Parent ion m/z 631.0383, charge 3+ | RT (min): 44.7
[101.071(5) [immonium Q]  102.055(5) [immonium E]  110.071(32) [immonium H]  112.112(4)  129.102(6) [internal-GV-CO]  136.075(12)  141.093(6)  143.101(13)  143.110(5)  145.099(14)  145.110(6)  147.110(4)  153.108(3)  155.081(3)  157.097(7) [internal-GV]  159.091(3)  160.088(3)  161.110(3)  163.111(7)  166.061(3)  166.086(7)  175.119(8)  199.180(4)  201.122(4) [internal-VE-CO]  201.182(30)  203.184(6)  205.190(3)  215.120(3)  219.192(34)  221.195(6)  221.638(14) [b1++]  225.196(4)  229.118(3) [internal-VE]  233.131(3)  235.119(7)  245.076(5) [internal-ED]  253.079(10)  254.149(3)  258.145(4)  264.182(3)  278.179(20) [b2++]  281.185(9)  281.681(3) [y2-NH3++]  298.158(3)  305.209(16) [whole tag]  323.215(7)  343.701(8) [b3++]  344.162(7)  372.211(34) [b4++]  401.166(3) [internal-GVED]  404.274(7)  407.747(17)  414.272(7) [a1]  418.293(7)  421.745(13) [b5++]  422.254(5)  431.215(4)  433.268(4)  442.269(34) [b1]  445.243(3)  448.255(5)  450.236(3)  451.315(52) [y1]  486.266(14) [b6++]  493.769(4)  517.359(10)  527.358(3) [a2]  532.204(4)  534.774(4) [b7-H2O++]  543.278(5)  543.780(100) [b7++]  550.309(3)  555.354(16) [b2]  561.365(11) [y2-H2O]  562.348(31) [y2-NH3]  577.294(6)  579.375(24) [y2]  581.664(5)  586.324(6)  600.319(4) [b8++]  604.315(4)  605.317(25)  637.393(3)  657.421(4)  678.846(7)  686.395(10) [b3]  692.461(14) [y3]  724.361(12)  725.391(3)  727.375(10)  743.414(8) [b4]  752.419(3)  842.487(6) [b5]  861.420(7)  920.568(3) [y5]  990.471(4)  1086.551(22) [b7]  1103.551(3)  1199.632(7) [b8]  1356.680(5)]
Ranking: {"(itraq8)-HLMGVEDLLQK(itraq8)": "99%"}
Chemical formula: C70[13C]14H143N21[15N]2O23S | Theoretical neutral mass: 1890.0858 Da | Mass error: +3.8 ppm | Cleavages seen: 10 of 10 | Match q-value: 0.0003 | Residues whose order the peaks leave open: none

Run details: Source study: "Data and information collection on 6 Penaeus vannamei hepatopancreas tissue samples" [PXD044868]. The sample comes from Penaeus vannamei. Sample conditions: material: hepatopancreas; treatment: white spot syndrome virus infection; time: 12 h post infection. Digestion was done with trypsin. For these measurements the instrument was Q Exactive HF.